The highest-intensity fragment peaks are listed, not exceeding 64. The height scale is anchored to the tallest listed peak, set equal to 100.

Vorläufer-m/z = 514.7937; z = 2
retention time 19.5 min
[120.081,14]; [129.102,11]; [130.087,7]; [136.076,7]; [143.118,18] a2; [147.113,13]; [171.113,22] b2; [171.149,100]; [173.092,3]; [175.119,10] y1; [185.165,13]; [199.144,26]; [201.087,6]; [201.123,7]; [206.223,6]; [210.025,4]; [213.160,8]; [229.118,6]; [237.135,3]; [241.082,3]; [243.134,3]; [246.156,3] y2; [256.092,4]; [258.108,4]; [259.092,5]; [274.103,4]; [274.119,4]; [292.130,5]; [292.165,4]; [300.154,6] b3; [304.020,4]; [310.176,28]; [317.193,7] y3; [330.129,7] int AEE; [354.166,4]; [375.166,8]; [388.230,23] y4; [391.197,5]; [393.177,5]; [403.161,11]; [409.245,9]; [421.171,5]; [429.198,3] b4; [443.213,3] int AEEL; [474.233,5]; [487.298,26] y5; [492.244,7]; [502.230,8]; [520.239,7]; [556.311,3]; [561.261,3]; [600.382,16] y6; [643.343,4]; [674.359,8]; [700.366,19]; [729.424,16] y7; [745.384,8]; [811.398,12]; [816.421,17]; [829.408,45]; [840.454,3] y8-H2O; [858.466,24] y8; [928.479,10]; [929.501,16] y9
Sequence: VAEELVAAAR, 0.99
Mods: none; Chemical formula: C44H77N13O15; Calculated monoisotopic mass: 1027.5662 Da; Share of listed intensity explained: 29%; Bond coverage: 9 of 9; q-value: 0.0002; Source protein: Protein phosphatase 1F (PPM1F, P49593); Position in protein: 389-398
Likely co-fragmented peptide: VVEGSFVYK [z=2] - y1 147.113, b2 199.144, y2 310.176, y3 409.245, y4 556.311, y5 643.343, y6 700.366, y7 829.408, y8 928.479

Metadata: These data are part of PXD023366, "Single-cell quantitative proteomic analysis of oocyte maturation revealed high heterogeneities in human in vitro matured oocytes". The material is from Homo sapiens. Conditions of this sample: material: oocyte (single cell); time: metaphase II; treatment: in vivo maturation. The protein sample was treated with trypsin for digestion. The spectra come from Q Exactive HF, and fragmentation was by HCD.